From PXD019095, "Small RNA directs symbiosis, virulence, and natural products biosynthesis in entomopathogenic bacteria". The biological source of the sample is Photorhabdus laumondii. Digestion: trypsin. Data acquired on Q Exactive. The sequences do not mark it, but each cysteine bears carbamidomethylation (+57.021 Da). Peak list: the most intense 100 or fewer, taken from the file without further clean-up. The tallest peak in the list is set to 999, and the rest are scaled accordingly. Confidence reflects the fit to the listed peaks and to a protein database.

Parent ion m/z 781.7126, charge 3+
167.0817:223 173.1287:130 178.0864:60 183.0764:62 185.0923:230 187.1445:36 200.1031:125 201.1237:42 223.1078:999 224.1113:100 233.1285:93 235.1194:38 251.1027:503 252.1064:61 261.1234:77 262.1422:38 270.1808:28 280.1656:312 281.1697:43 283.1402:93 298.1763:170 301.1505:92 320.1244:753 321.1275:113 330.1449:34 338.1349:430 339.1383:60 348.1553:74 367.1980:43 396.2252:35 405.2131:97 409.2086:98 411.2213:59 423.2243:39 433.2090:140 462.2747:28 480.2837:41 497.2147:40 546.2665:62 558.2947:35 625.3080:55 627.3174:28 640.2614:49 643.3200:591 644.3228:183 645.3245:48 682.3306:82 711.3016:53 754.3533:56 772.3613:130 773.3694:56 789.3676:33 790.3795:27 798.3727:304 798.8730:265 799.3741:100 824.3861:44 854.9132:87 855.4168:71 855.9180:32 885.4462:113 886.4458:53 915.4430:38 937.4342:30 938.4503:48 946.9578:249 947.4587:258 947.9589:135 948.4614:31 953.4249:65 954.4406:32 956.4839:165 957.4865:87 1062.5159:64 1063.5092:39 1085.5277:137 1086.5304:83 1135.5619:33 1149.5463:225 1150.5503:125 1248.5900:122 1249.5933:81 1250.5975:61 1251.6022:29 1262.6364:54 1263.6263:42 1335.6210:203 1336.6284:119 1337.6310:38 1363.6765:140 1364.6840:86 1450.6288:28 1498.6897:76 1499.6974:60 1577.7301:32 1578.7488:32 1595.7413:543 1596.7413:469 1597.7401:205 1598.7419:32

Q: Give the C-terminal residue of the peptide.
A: That is lysine (K).

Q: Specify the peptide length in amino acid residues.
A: The peptide is 20 residues long.

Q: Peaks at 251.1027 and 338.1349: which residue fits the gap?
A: It works out to 87.0322, which fits serine (S) (residue mass 87.0320).

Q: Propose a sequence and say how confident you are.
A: SYSLPSLPYSYEALEPHFDK (99%)

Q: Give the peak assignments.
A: 167.0817 [internal-PS-H2O], 173.1287 [internal-SL-CO], 185.0923 [internal-PS], 201.1237 [internal-SL], 223.1078 [a(2)], 224.1113 [a(2) 13C], 233.1285 [internal-PY-CO], 235.1194 [internal-PH], 251.1027 [b(2)], 252.1064 [b(2) 13C], 261.1234 [internal-PY], 262.1422 [y(2)], 280.1656 [internal-SLP-H2O], 281.1697 [internal-SLP-H2O 13C], 298.1763 [internal-SLP], 320.1244 [b(3)-H2O], 321.1275 [b(3)-H2O 13C], 330.1449 [internal-PYS-H2O], 338.1349 [b(3)], 339.1383 [b(3) 13C], 348.1553 [internal-PYS], 409.2086 [y(3)], 411.2213 [internal-ALEP], 433.2090 [b(4)-H2O], 497.2147 [internal-PHFD], 546.2665 [y(4)], 558.2947 [internal-PSLPY], 625.3080 [y(5)-H2O], 640.2614 [internal-PYSYE], 643.3200 [y(5)], 644.3228 [y(5) 13C], 645.3245 [internal-PSLPYS], 711.3016 [internal-PYSYEA], 754.3533 [y(6)-H2O], 772.3613 [y(6)], 773.3694 [y(6) 13C], 789.3676 [y(13)-H2O++], 798.3727 [y(13)++], 798.8730 [y(13)++ 13C], 799.3741 [y(13)++ 13C2], 854.9132 [y(14)++], 855.4168 [y(14)++ 13C], 855.9180 [y(14)++ 13C2], 885.4462 [y(7)], 886.4458 [y(7) 13C], 946.9578 [y(16)++], 947.4587 [y(16)++ 13C], 947.9589 [y(16)++ 13C2], 948.4614 [y(16)++ 13C3], 956.4839 [y(8)], 957.4865 [y(8) 13C], 1085.5277 [y(9)], 1086.5304 [y(9) 13C], 1248.5900 [y(10)], 1249.5933 [y(10) 13C], 1250.5975 [y(10) 13C2], 1251.6022 [y(10) 13C3], 1335.6210 [y(11)], 1336.6284 [y(11) 13C], 1337.6310 [y(11) 13C2], 1498.6897 [y(12)], 1499.6974 [y(12) 13C], 1577.7301 [y(13)-H2O], 1578.7488 [y(13)-H2O 13C], 1595.7413 [y(13)], 1596.7413 [y(13) 13C], 1597.7401 [y(13) 13C2], 1598.7419 [y(13) 13C3]

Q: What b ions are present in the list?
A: b2 and b3.

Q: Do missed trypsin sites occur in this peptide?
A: Missed sites: 0.

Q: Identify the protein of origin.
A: Superoxide dismutase (sodA, A0A6L9JLF5), residues 2 to 21.